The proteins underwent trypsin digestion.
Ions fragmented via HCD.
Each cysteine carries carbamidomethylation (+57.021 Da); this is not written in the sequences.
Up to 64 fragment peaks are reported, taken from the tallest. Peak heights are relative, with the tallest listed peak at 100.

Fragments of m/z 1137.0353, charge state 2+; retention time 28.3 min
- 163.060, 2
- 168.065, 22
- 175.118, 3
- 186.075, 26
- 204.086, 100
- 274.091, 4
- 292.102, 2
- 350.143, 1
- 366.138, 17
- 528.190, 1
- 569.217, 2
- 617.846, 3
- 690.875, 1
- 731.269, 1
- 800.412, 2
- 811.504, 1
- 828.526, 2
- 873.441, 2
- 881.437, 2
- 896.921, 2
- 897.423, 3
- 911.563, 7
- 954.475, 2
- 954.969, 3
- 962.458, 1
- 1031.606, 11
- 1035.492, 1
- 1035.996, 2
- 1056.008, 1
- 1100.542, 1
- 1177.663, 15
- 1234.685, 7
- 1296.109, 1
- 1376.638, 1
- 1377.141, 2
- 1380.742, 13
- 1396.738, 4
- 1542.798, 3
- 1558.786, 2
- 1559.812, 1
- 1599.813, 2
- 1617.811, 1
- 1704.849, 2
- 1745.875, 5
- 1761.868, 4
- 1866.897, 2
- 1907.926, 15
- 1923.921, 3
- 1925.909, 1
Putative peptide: no confident match